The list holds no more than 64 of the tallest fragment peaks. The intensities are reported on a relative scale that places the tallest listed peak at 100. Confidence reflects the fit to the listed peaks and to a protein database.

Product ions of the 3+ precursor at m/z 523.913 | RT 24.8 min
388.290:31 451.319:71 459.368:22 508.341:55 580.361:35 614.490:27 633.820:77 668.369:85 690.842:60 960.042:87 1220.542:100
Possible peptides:
1. [Acetyl]-M[Oxidation]NPNC[Carbamidomethyl]ARC[Carbamidomethyl]GK[TMTpro] [99%]
Molecular formula: C55[13C]7H105N19[15N]2O20S3 | Monoisotopic mass: 1568.7182 Da | Matched intensity: 53% | Source protein: LIM and SH3 domain protein 1 (LASP1, Q14847) | Position in protein: 1-10 | Protein's organism: Homo sapiens | Precursor neutral mass: 1568.717 Da | Residues whose order the peaks leave open: P3-R7
Assigned peaks:
451.32	y1
508.34	y2
668.37	y3
633.82	y8^2
690.84	y9^2

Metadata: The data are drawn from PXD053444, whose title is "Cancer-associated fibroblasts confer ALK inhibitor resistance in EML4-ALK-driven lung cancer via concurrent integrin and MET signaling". This sample is of Homo sapiens origin. Recorded for this sample: run type: fraction series; extract: whole proteome (no phospho-enrichment); tmt channels: vehicle (DMSO) or ALK inhibitor (AL1), monoculture or coculture with fibroblasts, 4 replicates each; fraction: 06. Enzymatic digestion was performed using trypsin. The spectra were recorded on Q Exactive.